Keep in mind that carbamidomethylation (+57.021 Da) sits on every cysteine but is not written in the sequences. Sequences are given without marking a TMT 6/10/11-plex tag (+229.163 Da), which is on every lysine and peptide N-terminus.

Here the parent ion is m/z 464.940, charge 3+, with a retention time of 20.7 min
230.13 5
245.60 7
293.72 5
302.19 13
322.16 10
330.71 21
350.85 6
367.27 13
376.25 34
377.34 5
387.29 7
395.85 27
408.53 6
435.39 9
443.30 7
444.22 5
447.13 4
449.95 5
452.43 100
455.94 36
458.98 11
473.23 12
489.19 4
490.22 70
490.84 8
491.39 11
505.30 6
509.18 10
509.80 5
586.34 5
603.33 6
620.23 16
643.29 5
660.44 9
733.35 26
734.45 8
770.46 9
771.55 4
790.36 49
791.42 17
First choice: DGSMIGLNK
Conf.: 0.99
PTMs: only the fixed ones
Calculated mass: 1391.7848 Da
Protein match: Ribonucleoside-diphosphate reductase 1 subunit beta (nrdB, P69925)
Taxon: Escherichia coli
Precursor neutral mass: 1391.798 Da
Order taken from the database: D1-S3
Labelled peaks: b7++ 452.43 | y2 490.22 | b6 790.36 | y1 376.25 | b6++ 395.85 | b5 733.35 | y4++ 330.71 | b6 iso1 791.42 | b4 620.23 | b5++ 367.27 | y2-NH3 473.23 | p-H2O+++ 458.98 | b8++ 509.18 | y4 660.44 | b5 iso1 734.45 | b7-H2O++ 443.30 | y3 603.33 | y1 iso1 377.34 | y3-NH3 586.34 | b3 489.19

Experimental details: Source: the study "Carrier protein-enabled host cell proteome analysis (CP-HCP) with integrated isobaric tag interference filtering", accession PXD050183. Derived from Escherichia coli. Sample conditions: strain: DH5-alpha; material: cell lysate digest; medium: LB broth. Protein cleavage by trypsin. Peptides were fragmented with CID and the spectra were recorded on Orbitrap Fusion. Fragment m/z values are accurate only to about 0.5.